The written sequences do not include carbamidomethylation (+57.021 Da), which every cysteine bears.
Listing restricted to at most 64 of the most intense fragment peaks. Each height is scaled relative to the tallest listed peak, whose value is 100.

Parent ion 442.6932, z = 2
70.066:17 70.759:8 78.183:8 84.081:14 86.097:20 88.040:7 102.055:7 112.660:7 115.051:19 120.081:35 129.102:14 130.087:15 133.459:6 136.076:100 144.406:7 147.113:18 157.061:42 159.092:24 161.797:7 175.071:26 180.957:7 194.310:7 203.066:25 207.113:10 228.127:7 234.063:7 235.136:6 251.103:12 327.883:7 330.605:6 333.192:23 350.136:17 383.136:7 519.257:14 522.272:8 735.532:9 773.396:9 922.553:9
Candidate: SDYGEWK
Assignment confidence: almost certain
Alternative assignments: nothing close
Modifications: none | Chemical formula: C40H53N9O14 | Precursor error: +0.7 ppm | Share of listed intensity explained: 51% | Bond coverage: 4 of 6 | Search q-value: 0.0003
Interpreted peaks:
84.081  immonium K-NH3
88.040  immonium D
102.055  immonium E
129.102  y1-H2O
130.087  y1-NH3
136.076  immonium Y
147.113  y1
159.092  immonium W
175.071  a2
203.066  b2
333.192  y2
350.136  internal-YGE
519.257  y4

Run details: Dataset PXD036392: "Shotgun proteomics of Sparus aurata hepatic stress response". Sample from Sparus aurata. Conditions of this sample: material: liver; trial: net handling; time: 45 days. Proteins were subjected to digestion with trypsin. Recorded on Q Exactive.